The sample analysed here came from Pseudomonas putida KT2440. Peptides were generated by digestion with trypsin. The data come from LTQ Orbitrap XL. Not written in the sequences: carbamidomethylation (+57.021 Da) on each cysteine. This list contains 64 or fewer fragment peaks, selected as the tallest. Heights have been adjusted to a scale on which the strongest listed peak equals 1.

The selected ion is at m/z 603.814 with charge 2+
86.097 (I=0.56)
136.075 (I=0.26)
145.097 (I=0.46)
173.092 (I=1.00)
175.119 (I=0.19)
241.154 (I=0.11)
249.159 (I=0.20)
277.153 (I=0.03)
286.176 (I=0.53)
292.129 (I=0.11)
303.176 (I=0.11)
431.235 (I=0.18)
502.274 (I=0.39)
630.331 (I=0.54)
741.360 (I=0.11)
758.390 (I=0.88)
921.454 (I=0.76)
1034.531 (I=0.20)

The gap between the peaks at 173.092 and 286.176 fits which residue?
Delta = 113.084; match: leucine or isoleucine (L/I) (residue mass 113.084).

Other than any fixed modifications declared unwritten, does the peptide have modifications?
None to report.

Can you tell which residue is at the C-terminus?
Arginine [R].

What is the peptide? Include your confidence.
TALYQQAQQR
Confidence: secure

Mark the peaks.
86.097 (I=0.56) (imm L/I)
136.075 (I=0.26) (imm Y)
145.097 (I=0.46) (a2)
173.092 (I=1.00) (b2)
175.119 (I=0.19) (y1)
241.154 (I=0.11) (none)
249.159 (I=0.20) (int LY-CO)
277.153 (I=0.03) (int LY)
286.176 (I=0.53) (b3)
292.129 (I=0.11) (int YQ)
303.176 (I=0.11) (y2)
431.235 (I=0.18) (y3)
502.274 (I=0.39) (y4)
630.331 (I=0.54) (y5)
741.360 (I=0.11) (y6-NH3)
758.390 (I=0.88) (y6)
921.454 (I=0.76) (y7)
1034.531 (I=0.20) (y8)